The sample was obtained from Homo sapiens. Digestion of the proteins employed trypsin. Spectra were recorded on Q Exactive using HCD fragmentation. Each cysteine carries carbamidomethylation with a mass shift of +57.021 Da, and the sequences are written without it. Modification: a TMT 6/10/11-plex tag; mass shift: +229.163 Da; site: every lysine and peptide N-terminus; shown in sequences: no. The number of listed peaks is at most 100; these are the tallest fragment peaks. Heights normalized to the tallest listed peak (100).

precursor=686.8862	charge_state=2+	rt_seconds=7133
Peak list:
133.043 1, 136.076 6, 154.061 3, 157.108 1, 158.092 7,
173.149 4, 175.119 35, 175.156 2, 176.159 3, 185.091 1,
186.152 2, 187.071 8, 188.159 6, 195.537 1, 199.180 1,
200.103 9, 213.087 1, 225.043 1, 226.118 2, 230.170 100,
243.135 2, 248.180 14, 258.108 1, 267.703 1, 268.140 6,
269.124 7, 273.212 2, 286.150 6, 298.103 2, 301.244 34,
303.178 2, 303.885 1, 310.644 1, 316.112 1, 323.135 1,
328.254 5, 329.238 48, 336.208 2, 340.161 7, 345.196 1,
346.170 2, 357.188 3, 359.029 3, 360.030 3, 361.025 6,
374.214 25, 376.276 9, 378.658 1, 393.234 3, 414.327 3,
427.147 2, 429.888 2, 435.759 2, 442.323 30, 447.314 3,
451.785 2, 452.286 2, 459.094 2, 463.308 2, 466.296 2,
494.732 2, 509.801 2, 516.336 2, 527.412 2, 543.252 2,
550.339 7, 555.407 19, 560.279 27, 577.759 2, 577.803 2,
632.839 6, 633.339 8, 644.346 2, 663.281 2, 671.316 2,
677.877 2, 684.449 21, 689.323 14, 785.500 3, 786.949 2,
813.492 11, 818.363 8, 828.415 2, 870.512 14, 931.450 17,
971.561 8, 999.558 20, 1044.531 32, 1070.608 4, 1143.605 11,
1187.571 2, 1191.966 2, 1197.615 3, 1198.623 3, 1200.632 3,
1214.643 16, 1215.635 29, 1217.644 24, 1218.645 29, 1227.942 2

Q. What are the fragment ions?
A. 175.12 is y1; 303.18 is y2; 374.21 is y3; 560.28 is y5; 689.32 is y6; 818.36 is y7; 931.45 is y8; 1044.53 is y9; 329.24 is b1; 442.32 is b2; 555.41 is b3; 684.45 is b4; 813.49 is b5; 870.51 is b6; 999.56 is b7; 157.11 is y1-H2O; 158.09 is y1-NH3; 286.15 is y2-NH3; 357.19 is y3-NH3; 543.25 is y5-NH3; 671.32 is y6-H2O; 301.24 is a1; 414.33 is a2; 527.41 is a3; 785.50 is a5; 971.56 is a7; 677.88 is parent-H2O++; 187.07 is int(EG); 200.10 is int(AQ); 243.14 is int(LE); 258.11 is int(GEA); 298.10 is int(EEG-H2O); 316.11 is int(EEG); 230.17 is intact tag

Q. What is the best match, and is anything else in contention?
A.
- VLLEEGEAQR: 0.99

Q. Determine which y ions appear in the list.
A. y1, y2, y3, y5, y6, y7, y8 and y9.

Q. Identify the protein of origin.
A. Ubiquitin-like protein 4A (UBL4A, P11441), residues 77 to 86.